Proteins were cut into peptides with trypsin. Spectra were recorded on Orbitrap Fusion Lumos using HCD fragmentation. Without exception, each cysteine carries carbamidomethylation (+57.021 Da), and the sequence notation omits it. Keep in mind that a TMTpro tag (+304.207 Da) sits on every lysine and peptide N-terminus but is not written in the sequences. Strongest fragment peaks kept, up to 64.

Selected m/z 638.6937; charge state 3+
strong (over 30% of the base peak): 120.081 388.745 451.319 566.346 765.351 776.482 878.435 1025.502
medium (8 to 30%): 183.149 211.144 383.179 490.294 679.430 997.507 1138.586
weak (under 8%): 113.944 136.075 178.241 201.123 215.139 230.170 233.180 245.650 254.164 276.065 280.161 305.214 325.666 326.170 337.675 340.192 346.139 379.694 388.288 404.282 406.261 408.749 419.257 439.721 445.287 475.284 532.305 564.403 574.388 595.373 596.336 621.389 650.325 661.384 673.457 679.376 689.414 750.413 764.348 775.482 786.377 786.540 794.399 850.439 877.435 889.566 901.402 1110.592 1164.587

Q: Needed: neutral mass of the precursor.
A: 1913.059 Da, i.e. (m/z − 1.00728) × 3.

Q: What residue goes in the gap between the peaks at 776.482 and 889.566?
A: Observed difference: 113.084. Matching residue: leucine or isoleucine (L/I). Residue mass: 113.084.

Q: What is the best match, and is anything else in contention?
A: NACDLFIPLDK [0.99]

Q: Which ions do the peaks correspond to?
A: 120.081 = immonium F | 183.149 = internal IP-CO | 211.144 = internal IP | 276.065 = internal CD | 305.214 = intact tag | 326.170 = internal PLD | 388.745 = y4++ | 419.257 = b1 | 445.287 = y5++ | 451.319 = y1 | 490.294 = b2 | 566.346 = y2 | 650.325 = b3 | 679.430 = y3 | 765.351 = b4 | 776.482 = y4 | 850.439 = a5 | 878.435 = b5 | 889.566 = y5 | 997.507 = a6 | 1025.502 = b6 | 1110.592 = a7 | 1138.586 = b7

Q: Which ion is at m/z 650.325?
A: The m/z 650.325 peak is b3, meaning the first 3 residues (NAC), charge 1+.

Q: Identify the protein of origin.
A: Peroxisomal membrane protein 11B (PEX11B, O96011), residues 214 to 224.

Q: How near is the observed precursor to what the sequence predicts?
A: Calculation gives m/z 638.6932, hence an error of +0.8 ppm.